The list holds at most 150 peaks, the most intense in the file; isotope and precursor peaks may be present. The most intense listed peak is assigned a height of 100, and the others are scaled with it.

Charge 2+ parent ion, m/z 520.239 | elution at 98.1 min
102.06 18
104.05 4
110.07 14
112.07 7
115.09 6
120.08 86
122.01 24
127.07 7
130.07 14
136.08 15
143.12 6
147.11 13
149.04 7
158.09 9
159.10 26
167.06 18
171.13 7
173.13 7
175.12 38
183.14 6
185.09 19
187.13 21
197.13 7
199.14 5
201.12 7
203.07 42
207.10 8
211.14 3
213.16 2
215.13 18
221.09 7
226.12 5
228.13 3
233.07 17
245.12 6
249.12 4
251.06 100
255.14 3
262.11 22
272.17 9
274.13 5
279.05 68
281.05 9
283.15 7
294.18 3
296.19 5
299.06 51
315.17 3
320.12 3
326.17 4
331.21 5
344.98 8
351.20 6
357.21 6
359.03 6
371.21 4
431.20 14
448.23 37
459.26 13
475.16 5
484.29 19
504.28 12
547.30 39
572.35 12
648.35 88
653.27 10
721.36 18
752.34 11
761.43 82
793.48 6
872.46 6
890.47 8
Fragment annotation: Imm-E (102.06), a1 (122.01), y1-NH3 (158.09), internal-TV-CO (173.13), y1 (175.12), internal-TV (201.12), y2-NH3 (245.12), b2 (279.05), y3-NH3 (431.20), y3 (448.23), b4-H2O (475.16), y4 (547.30), y5 (648.35), y6 (761.43), y7-H2O (872.46), y7 (890.47)
Best candidate: C[+45.9877]ELTVWSR
Certainty: very high, 99%
PTMs: methylthio (MMTS) blocking on C1
Elemental formula: C44H70N12O13S2
Bonds covered: 6 of 7
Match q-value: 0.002
Precursor neutral mass: 1038.463 Da

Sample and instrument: Material from Gallus gallus was analysed. Recorded for this sample: strain: specific-pathogen-free White Leghorn; material: spleen; time: 4 days post-infection. Digestion enzyme: trypsin. Spectra were acquired on Q Exactive.